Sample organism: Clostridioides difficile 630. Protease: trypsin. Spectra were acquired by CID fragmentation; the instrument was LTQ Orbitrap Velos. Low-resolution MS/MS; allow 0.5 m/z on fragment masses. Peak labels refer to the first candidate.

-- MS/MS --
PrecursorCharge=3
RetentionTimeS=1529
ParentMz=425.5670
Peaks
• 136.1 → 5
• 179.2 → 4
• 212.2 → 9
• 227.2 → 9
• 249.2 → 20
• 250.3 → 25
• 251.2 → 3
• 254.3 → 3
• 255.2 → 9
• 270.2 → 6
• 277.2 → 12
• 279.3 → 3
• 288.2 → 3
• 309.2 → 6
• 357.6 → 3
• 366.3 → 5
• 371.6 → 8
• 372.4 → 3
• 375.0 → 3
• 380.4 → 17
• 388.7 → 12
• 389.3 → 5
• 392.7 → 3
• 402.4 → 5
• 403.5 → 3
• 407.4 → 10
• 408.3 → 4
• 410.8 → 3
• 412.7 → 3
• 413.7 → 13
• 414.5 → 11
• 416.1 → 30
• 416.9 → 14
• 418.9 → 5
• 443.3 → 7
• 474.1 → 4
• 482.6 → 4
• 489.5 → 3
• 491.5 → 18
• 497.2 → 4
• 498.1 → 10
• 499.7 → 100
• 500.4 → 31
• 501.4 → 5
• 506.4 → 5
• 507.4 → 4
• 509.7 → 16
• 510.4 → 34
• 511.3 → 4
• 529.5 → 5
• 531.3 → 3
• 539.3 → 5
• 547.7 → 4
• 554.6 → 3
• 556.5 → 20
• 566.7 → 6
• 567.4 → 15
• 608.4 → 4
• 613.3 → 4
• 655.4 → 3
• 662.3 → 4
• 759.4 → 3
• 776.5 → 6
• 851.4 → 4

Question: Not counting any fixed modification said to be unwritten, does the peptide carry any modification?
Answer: Modifications to report: none.

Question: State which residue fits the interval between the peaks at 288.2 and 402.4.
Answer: It works out to 114.2, which fits asparagine (N) (residue mass 114.0).

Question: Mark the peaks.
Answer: 249.2 = a2+, 250.3 = y4++, 277.2 = b2+, 288.2 = y2+, 388.7 = b6++, 402.4 = y3+, 499.7 = y8++ or y4+, 556.5 = y9++, 613.3 = y5+, 662.3 = b5+, 776.5 = b6+

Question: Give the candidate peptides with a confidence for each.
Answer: {"YLKEQNPNIR": "confident"}